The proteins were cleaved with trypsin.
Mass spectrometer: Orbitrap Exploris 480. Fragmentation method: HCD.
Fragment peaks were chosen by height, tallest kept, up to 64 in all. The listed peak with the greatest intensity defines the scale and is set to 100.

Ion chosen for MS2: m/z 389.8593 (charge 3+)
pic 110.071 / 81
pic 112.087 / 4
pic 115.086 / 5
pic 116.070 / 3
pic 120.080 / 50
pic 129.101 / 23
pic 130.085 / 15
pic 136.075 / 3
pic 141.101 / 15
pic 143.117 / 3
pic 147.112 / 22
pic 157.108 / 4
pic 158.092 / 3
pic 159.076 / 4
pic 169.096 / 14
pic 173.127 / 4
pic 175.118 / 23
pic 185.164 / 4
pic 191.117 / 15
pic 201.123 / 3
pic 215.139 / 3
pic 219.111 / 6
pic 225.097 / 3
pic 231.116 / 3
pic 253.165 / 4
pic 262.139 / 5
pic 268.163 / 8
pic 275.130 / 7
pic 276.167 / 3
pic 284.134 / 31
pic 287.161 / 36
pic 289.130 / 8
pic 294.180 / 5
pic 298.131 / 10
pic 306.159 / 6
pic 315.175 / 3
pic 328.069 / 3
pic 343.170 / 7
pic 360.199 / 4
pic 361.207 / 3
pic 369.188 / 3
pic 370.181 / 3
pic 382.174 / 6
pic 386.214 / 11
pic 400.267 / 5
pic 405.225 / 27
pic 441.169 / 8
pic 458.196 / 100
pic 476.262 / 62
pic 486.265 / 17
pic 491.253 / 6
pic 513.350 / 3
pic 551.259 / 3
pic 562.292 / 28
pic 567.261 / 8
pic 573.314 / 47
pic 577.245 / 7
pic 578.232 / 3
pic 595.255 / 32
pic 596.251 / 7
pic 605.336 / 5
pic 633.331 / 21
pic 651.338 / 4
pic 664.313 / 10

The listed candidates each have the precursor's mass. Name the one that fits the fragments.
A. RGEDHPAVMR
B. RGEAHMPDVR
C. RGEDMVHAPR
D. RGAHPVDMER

A, which is RGEDHPAVMR. A count of matched b and y ions gives 11 for A, 4 for B, 3 for C and 1 for D.

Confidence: high
Assigned peaks: 458.20 = b4, 110.07 = immonium H, 476.26 = y4, 573.31 = y5, 287.16 = y5++, 595.26 = b5, 405.23 = y3, 175.12 = y1, 141.10 = PA-CO internal, 169.10 = PA internal, 298.13 = b5++, 289.13 = y2-NH3, 268.16 = PAV internal, 441.17 = b4-NH3, 567.26 = a5, 577.25 = b5-H2O, 343.17 = b3, 382.17 = b7++, 306.16 = y2, 112.09 = immonium R-NH3, 157.11 = y1-H2O, 578.23 = b5-NH3, 158.09 = y1-NH3, 231.12 = VM internal, 315.18 = a3